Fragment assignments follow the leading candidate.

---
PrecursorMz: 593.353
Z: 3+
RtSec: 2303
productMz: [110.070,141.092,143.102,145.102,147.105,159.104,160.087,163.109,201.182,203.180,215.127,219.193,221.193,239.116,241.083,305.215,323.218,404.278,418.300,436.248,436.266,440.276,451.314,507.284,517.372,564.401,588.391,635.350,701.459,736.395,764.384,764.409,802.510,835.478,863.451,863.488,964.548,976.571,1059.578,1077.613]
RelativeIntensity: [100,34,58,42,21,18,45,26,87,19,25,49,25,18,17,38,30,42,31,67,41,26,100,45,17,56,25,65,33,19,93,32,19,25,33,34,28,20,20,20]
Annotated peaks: 110.070 is imm(H); 451.314 is y1; 764.384 is b4; 436.248 is b1; 635.350 is b3; 564.401 is y2; 507.284 is b2; 863.451 is b5; 701.459 is y3; 1059.578 is b7-H2O; 1077.613 is b7; 736.395 is a4; 802.510 is y4
Likeliest peptide: [iTRAQ8plex]-MAQEVLTHLK[iTRAQ8plex] [near certain, 99%]
Intensity explained: 43%; Cleavages seen: 9 of 9; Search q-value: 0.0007; Protein: Exportin-1 (Xpo1, Q6P5F9); Organism: Mus musculus; Observed mass: 1777.037 Da

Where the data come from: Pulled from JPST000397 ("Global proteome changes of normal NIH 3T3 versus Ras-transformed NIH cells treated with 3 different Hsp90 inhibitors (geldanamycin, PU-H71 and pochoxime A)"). Taxon: Mus musculus. The proteins were cleaved with trypsin. Measured on TripleTOF 5600.